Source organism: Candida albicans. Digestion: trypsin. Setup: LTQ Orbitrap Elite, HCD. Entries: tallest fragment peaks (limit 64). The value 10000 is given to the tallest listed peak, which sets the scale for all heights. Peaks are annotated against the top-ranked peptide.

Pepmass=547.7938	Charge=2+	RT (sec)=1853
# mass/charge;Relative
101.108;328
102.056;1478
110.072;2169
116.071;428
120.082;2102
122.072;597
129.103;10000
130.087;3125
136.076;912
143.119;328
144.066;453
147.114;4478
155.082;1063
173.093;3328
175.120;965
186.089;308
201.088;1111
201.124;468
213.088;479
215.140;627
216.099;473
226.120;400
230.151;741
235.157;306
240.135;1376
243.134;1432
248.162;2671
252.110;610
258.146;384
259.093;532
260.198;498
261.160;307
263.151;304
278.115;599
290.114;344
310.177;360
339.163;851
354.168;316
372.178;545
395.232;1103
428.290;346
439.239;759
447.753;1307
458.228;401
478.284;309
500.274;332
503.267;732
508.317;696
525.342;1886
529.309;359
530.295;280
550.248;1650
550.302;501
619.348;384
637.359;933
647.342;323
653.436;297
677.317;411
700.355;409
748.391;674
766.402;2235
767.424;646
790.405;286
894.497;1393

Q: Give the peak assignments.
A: y1 +K 147.114 | y2 +T 248.162 | y3 +F 395.232 | y4 +L 508.317 | y5 +E 637.359 | y6 +E 766.402 | y7 +K 894.497 | y7^2 447.753 | b2 +AE 201.088 | b4 +KE 458.228 | b6 +EL 700.355 | y1-H2O 129.103 | y1-NH3 130.087 | y2-H2O 230.151 | y5-H2O 619.348 | y5-H2O^2 310.177 | y6-H2O 748.391 | y7-NH3^2 439.239 | y8-H2O^2 503.267 | a2 173.093 | int. EL-CO 215.140 | int. EK-H2O 240.135 | int. EL 243.134 | int. EK 258.146 | int. EE 259.093 | int. LF 261.160 | int. EEL-H2O 354.168 | int. EEL 372.178 | int. KEEL 500.274 | imm. K 101.108 | imm. E 102.056 | imm. F 120.082

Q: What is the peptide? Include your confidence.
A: AEKEELFTK, 99%